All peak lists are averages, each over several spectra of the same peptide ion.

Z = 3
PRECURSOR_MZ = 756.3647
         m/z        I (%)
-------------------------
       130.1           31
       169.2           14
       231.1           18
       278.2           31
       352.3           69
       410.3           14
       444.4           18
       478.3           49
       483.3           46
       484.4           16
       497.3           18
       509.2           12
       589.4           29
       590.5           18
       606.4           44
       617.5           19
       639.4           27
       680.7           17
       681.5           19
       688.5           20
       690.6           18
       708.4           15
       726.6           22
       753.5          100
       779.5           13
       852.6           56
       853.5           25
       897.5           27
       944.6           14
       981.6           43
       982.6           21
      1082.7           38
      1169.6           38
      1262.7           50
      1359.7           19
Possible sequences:
- THLMVGSNGNSSTEVFQSIMK (very high)
Modifications: none
Explained intensity: 73%
Cleavages seen: 13 of 20
Order not fixed by the main ion series: T1-L3, V5-G6, N8-G9, N10-S11, S18-I19, M20-K21
Fragment annotation:
y1-NH3 130.1
y2 278.2
b3 352.3
y4 478.3
b4 483.3
b4 isotope 484.4
b10-H2O^2 497.3
y5-NH3 589.4
y5 606.4
b6 639.4
b14^2 or b7-H2O 708.4
b7 726.6
y6 753.5
y7 852.6
y7 isotope 853.5
b9 897.5
y8 981.6
y8 isotope 982.6
y9 1082.7
y10 1169.6

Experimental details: The sample was obtained from Zea mays. The spectra were recorded with HCD fragmentation. MS2 resolution: low (0.5 m/z tolerance).